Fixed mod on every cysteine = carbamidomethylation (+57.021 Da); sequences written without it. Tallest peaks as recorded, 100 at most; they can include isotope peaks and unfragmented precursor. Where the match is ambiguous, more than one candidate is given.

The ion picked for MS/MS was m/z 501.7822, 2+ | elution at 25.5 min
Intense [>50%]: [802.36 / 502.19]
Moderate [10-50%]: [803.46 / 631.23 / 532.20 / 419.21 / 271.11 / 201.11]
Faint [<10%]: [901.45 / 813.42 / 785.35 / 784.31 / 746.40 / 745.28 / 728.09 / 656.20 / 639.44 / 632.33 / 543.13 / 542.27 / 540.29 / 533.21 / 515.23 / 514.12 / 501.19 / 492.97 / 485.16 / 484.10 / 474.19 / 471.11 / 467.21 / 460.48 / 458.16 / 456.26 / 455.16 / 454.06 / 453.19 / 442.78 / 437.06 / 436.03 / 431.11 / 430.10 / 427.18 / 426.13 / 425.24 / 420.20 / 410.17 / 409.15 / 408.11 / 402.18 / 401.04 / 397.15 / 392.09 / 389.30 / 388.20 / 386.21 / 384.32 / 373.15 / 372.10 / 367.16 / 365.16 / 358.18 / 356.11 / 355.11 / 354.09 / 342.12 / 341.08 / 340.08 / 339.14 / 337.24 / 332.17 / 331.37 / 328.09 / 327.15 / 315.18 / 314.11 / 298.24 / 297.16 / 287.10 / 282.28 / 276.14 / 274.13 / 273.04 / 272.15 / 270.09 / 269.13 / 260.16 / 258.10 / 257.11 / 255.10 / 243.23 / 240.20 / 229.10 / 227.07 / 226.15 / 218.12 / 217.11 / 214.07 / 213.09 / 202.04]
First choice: TVGNVLSNAK (prob. 0.99)
Error: -0.7 ppm; Matched intensity: 48%; Bonds covered: 8 of 9; Protein: L-cystine-binding protein TcyK (tcyK, O34852); Location: 215-224; Observed mass: 1001.550 Da
Identified fragments:
y2	218.12
y3	332.17
y4	419.21
y5	532.20
y6	631.23
y7	745.28
y8	802.36
y9	901.45
b2	201.11
b3	258.10
b4	372.10
b5	471.11
b8	785.35
b4-H2O	354.09
b4-NH3	355.11
y4 M+1	420.20
y5 M+1	533.21
y6 M+1	632.33
y7 M+1	746.40
y8 M+1	803.46

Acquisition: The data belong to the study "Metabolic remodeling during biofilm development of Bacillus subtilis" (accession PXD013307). Species: Bacillus subtilis subsp. subtilis NCIB 3610 = ATCC 6051 = DSM 10. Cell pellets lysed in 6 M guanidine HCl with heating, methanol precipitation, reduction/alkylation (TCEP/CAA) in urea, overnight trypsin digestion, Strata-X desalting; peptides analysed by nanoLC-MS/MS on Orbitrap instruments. For digestion, trypsin was used. MS/MS fragmentation: HCD. Fragments were measured at unit resolution, so match them within 0.5 m/z.